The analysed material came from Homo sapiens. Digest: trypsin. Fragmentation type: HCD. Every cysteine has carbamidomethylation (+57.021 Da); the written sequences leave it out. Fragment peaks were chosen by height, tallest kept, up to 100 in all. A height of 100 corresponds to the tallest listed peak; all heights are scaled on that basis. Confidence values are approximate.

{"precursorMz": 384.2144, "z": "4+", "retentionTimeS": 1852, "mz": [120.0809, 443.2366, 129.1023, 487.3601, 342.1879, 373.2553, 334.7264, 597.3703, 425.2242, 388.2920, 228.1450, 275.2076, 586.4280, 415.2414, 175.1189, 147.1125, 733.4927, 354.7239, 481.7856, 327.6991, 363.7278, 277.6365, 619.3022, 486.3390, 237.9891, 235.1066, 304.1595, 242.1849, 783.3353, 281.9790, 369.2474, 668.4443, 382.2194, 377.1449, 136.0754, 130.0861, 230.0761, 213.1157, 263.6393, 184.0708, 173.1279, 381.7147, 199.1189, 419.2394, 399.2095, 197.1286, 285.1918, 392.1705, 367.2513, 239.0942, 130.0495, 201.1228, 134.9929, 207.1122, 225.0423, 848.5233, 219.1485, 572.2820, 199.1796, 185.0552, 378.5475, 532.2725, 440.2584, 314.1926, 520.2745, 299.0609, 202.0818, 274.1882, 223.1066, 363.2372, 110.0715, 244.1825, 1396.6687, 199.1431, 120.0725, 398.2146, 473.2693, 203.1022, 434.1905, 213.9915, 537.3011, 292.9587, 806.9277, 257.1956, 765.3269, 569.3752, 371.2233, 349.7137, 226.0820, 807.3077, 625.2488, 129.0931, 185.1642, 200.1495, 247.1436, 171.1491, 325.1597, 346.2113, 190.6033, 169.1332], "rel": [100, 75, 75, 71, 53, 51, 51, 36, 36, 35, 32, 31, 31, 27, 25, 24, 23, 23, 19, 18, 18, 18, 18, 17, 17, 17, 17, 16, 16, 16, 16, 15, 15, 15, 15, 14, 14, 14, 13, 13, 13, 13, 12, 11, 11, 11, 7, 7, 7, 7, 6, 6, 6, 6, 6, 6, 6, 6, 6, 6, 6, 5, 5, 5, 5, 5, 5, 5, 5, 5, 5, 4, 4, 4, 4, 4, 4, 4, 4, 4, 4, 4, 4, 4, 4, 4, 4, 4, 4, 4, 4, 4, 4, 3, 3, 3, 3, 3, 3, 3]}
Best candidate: [Carbamyl]-RTAAENDFVVLKK (confidence 99%)
PTMs: carbamylation on the N-terminus
Formula: C67H112N20O21
Monoisotopic mass: 1532.8311 Da
Protein match: Keratin, type II cytoskeletal 4 (KRT4, P19013)
Residues: 234-246
Organism: Homo sapiens
Precursor neutral mass: 1532.828 Da
Residues the ladder does not order: R1-A4
Annotation: 120.0809 immonium F; 129.1023 y1-H2O; 130.0861 y1-NH3; 147.1125 y1; 213.1157 b4-H2O++; 244.1825 y4++; 257.1956 y2-H2O; 275.2076 y2; 277.6365 b5-H2O++; 346.2113 internal FVV; 367.2513 y6++; 377.1449 internal NDF; 388.2920 y3; 392.1705 b7-H2O++; 415.2414 a4; 425.2242 b4-H2O; 443.2366 b4; 473.2693 y8-NH3++; 481.7856 y8++; 487.3601 y4; 537.3011 y9-H2O++; 572.2820 b5; 586.4280 y5; 733.4927 y6; 783.3353 b7-H2O; 848.5233 y7